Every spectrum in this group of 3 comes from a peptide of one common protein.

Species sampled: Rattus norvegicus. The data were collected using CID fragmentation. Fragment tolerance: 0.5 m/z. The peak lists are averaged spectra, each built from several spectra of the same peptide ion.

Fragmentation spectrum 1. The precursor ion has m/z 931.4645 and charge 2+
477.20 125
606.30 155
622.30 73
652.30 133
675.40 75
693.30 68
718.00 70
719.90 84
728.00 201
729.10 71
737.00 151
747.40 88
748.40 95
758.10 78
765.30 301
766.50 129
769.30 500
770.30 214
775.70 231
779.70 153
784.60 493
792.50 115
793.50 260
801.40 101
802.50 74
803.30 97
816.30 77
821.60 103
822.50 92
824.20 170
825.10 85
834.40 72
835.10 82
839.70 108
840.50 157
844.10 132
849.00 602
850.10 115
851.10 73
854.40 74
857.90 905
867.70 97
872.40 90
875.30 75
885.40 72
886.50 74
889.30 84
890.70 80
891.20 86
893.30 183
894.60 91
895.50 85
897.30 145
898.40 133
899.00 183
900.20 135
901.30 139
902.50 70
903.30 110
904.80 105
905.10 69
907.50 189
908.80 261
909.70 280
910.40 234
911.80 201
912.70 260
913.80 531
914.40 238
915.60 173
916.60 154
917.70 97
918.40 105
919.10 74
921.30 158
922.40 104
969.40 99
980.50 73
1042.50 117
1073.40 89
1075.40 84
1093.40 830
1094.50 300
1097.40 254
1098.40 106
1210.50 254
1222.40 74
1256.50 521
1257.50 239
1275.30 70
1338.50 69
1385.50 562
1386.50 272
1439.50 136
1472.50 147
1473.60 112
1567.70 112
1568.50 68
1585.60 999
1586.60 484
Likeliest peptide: FFQTQIKSLYESIEE (confident)
Assigned peaks: y4 at 477.20, b5 at 652.30, b11(2+) at 693.30, b6 at 765.30, y6 at 769.30, y6 isotope at 770.30, y13(2+) at 784.60, y14-H2O(2+) or b14-H2O(2+) at 849.00, y14(2+) or b14(2+) at 857.90, b7-H2O at 875.30, b7 at 893.30, y8 at 969.40, b8 at 980.50, b9-H2O at 1075.40, b9 at 1093.40, b9 isotope at 1094.50, y9 at 1097.40, y9 isotope at 1098.40, y10 at 1210.50, b10 at 1256.50, b10 isotope at 1257.50, y11 at 1338.50, b11 at 1385.50, b11 isotope at 1386.50, y12 at 1439.50, b12 at 1472.50, b12 isotope at 1473.60, y13 at 1567.70, y13 isotope at 1568.50, b13 at 1585.60, b13 isotope at 1586.60

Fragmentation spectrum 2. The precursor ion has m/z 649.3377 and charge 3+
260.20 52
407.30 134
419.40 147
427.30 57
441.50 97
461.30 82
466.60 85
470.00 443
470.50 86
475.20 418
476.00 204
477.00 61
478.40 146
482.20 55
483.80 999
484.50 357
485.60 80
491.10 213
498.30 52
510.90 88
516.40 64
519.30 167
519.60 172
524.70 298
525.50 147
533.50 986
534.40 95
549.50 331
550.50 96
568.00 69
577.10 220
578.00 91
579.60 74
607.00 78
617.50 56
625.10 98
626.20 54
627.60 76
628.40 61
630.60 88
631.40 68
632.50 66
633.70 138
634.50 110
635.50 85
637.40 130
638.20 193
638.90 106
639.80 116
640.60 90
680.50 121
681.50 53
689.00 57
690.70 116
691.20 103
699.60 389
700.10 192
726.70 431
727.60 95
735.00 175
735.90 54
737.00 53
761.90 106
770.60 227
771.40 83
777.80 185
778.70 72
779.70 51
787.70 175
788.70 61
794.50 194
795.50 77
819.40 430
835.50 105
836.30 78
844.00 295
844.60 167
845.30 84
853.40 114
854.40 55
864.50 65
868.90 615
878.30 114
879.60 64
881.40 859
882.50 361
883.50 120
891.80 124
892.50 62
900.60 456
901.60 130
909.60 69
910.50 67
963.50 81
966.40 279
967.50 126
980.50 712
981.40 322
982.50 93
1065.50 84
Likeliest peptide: GAMLTHQNIVSNMAAFLK (confident)
Assigned peaks: y3 at 407.30, b8(2+) at 427.30, y4-NH3 at 461.30, y4 at 478.40, b9(2+) at 483.80, y9(2+) at 491.10, b10(2+) at 533.50, y5 at 549.50, y5 isotope at 550.50, b11(2+) at 577.10, b12(2+) at 633.70, y6 at 680.50, y6 isotope at 681.50, b13(2+) at 699.60, b14(2+) at 735.00, b15(2+) at 770.60, y14(2+) at 787.70, y7 at 794.50, y7 isotope at 795.50, b16(2+) or y15(2+) at 844.00, b8 at 853.40, b8 isotope at 854.40, y8-NH3 at 864.50, y8 at 881.40, y8 isotope at 882.50, b17(2+) at 900.60, y16(2+) at 909.60, b9 at 966.40, b9 isotope at 967.50, y9 at 980.50, y9 isotope at 981.40, b10 at 1065.50

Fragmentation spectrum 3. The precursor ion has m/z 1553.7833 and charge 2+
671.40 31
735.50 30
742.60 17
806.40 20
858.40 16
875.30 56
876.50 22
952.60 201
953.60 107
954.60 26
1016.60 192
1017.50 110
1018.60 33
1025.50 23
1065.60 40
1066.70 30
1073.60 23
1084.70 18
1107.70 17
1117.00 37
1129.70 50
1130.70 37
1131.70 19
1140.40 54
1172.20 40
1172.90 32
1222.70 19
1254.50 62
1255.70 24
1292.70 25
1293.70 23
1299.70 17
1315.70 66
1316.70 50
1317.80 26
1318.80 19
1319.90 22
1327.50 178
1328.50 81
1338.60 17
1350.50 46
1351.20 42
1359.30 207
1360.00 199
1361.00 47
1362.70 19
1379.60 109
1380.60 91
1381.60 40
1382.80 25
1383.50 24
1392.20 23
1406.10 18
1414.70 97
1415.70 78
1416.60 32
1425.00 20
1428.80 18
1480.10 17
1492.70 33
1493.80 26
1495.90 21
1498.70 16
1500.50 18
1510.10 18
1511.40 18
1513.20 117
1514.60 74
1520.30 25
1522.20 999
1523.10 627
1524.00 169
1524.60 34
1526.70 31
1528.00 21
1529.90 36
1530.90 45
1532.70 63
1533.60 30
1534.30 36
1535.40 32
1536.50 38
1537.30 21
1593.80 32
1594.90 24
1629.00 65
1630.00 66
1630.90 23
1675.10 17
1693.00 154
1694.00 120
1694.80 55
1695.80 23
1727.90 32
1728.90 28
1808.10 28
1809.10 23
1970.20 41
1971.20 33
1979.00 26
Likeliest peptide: FLEPIFQPTPEDVTISYLPLAHM(+15.99)FER (confident)
Assigned peaks: y5 at 735.50, y6 at 806.40, b7-NH3 at 858.40, y8 at 1016.60, y8 isotope at 1017.50, b9 at 1073.60, y9 at 1129.70, y9 isotope at 1130.70, y10 at 1292.70, y10 isotope at 1293.70, b11 at 1299.70, y23(2+) at 1359.30, y11 at 1379.60, y11 isotope at 1380.60, b12 at 1414.70, b12 isotope at 1415.70, y12 at 1492.70, y12 isotope at 1493.80, b13-H2O at 1495.90, y13 at 1593.80, y13 isotope at 1594.90, y14 at 1693.00, y14 isotope at 1694.00, b15 at 1727.90, b15 isotope at 1728.90

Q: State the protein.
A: Long-chain-fatty-acid--CoA ligase 5 (Acsl5, O88813).

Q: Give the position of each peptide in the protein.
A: GAMLTHQNIVSNMAAFLK (270-287), FLEPIFQPTPEDVTISYLPLAHMFER (288-313), FFQTQIKSLYESIEE (669-683).

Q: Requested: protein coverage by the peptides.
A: Coverage by residue: 59 of 683 (9%).